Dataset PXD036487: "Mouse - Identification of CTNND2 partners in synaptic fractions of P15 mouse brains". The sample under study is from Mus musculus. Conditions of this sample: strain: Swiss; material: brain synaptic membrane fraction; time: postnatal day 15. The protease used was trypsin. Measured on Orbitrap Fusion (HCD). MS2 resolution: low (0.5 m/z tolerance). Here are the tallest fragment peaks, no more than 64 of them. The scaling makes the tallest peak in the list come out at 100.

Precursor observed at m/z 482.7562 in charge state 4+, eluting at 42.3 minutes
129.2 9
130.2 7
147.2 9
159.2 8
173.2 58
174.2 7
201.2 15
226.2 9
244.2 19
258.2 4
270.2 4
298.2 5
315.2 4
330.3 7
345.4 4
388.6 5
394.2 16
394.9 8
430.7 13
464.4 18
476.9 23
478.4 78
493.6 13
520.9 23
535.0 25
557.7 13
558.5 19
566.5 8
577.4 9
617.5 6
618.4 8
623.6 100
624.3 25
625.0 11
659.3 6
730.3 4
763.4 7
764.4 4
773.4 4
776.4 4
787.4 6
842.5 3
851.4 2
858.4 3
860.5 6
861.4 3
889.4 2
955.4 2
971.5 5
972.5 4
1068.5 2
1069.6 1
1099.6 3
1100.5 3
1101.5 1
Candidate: RYSDHAGPAIPSVVAYPK
P(correct): 0.98
Other contenders: none
Molecular formula: C88H134N24O25 | Precursor error: +0.3 ppm | Explained intensity: 36% | Backbone bonds with an ion: 9 of 17 | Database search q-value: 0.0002 | Protein: MAP/microtubule affinity-regulating kinase 3 (Mark3, Q03141) | Protein's organism: Mus musculus | Neutral mass: 1926.996 Da | Order not fixed by the main ion series: R1-H5, P8-A9, S12-V13, V14-Y16
Fragment matches:
129.2 9 a1 or y1-18
130.2 7 n/a
147.2 9 y1
159.2 8 n/a
173.2 58 n/a
174.2 7 n/a
201.2 15 n/a
226.2 9 y2-18
244.2 19 y2
258.2 4 n/a
270.2 4 n/a
298.2 5 n/a
315.2 4 n/a
330.3 7 b5^2
345.4 4 n/a
388.6 5 n/a
394.2 16 b7^2
394.9 8 n/a
430.7 13 y8^2
464.4 18 n/a
476.9 23 n/a
478.4 78 y4 or b9^2
493.6 13 n/a
520.9 23 n/a
535.0 25 b10^2
557.7 13 n/a
558.5 19 n/a
566.5 8 n/a
577.4 9 y5
617.5 6 n/a
618.4 8 n/a
623.6 100 n/a
624.3 25 n/a
625.0 11 n/a
659.3 6 b5
730.3 4 b6
763.4 7 y7
764.4 4 y7 iso1
773.4 4 n/a
776.4 4 n/a
787.4 6 b7
842.5 3 y8-18
851.4 2 n/a
858.4 3 n/a
860.5 6 y8
861.4 3 y8 iso1
889.4 2 n/a
955.4 2 b9
971.5 5 n/a
972.5 4 n/a
1068.5 2 b10
1069.6 1 b10 iso1
1099.6 3 n/a
1100.5 3 n/a
1101.5 1 n/a